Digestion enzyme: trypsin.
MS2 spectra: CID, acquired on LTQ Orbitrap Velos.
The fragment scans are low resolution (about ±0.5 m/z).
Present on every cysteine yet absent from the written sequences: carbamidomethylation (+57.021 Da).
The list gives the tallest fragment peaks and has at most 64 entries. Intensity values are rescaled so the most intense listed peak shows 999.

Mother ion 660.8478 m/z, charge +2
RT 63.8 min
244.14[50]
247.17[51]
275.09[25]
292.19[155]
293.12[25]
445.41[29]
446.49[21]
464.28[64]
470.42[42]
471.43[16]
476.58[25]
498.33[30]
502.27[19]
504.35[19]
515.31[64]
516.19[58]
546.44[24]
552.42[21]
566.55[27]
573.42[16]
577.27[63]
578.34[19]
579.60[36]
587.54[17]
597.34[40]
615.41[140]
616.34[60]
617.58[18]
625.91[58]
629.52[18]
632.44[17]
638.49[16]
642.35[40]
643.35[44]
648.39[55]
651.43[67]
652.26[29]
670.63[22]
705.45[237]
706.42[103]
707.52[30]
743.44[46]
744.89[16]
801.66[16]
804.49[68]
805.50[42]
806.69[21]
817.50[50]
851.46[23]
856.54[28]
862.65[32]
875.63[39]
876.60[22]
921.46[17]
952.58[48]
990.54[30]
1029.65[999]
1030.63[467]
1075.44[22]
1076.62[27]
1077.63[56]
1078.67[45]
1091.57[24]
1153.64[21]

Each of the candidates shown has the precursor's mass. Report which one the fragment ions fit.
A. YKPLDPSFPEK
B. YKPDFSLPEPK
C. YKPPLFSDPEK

Option B. A count of matched b and y ions gives 8 for A, 13 for B and 5 for C.

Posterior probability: 0.99
Interpreted peaks: y2 = 244.14, y4 = 470.42, y7 = 817.50, y9 = 1029.65, y9++ = 515.31, b2 = 292.19, b4 = 504.35, b5 = 651.43, b7 = 851.46, b9 = 1077.63, y4 isotope = 471.43, b5 isotope = 652.26, y9 isotope = 1030.63, b9 isotope = 1078.67